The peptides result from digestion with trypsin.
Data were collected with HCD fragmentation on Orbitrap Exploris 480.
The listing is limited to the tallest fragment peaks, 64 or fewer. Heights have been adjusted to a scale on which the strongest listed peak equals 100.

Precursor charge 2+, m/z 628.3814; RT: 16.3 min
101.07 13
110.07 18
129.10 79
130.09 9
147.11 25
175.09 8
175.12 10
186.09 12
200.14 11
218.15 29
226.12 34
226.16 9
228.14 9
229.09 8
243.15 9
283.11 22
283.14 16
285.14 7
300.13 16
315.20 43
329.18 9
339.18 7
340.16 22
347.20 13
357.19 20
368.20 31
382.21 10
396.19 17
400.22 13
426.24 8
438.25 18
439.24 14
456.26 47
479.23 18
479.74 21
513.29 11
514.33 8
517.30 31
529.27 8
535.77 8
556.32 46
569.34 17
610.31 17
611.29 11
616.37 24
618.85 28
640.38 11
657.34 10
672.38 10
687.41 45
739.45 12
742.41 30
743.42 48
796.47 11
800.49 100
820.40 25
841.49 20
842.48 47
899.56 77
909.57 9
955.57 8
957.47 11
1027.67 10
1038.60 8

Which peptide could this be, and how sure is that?
GGNKVLAVGLEAK (0.90)

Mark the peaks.
147.11 = y1, 218.15 = y2, 347.20 = y3, 517.30 = y5, 616.37 = y6, 687.41 = y7, 800.49 = y8, 899.56 = y9, 1027.67 = y10, 514.33 = y10(2+), 229.09 = b3, 357.19 = b4, 456.26 = b5, 569.34 = b6, 640.38 = b7, 739.45 = b8, 796.47 = b9, 909.57 = b10, 1038.60 = b11, 129.10 = y1-H2O, 130.09 = y1-NH3, 200.14 = y2-H2O, 329.18 = y3-H2O, 339.18 = b4-H2O, 340.16 = b4-NH3, 438.25 = b5-H2O, 439.24 = b5-NH3, 228.14 = internal-AVG, 243.15 = internal-NK

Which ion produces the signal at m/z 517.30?
The ion at m/z 517.30 is y5, corresponding to the last 5 residues (GLEAK), charge 1+.

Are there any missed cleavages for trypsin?
Missed after K4; count 1.